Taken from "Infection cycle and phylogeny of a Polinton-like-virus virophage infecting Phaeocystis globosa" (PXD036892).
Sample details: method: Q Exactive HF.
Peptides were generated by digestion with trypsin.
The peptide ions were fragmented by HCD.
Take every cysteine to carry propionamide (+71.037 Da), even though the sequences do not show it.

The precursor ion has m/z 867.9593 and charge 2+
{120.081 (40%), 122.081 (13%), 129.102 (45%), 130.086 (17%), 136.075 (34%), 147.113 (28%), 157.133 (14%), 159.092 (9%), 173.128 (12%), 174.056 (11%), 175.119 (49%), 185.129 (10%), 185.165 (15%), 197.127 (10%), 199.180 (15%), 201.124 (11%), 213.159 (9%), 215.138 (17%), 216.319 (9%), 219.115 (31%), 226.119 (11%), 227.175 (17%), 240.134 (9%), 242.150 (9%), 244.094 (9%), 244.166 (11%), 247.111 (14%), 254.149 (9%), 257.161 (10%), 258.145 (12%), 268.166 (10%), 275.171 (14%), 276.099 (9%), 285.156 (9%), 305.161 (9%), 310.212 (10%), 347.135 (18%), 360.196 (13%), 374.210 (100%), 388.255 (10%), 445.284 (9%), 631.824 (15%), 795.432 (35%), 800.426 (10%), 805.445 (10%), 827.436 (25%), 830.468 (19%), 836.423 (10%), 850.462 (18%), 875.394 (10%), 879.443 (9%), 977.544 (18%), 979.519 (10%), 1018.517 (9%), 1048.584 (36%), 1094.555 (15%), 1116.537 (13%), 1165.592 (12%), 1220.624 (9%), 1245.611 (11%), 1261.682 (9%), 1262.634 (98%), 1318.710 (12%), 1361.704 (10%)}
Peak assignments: y1 at 147.113; y2 at 275.171; y3 at 388.255; y9 at 979.519; y10 at 1094.555; y11 at 1165.592; y12 at 1262.634; y12²⁺ at 631.824; y13 at 1361.704; b2 at 227.175; b3 at 374.210; y1-H2O at 129.102; y1-NH3 at 130.086; y2-H2O at 257.161; y2-NH3 at 258.145; y12-NH3 at 1245.611; b3-CH4SO at 310.212; a2 at 199.180; ADG internal at 244.094; VPA internal at 268.166; LM(ox)V internal at 360.196; immonium F at 120.081
Candidate: LLM(ox)VPADGNFTTAIQK (99%)
Molecular formula: C77H127N19O24S | Backbone bonds with an ion: 9 of 15 | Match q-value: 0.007 | Peptide ends: one end was not made by the enzyme | Order not shown by the fragments: G8-A13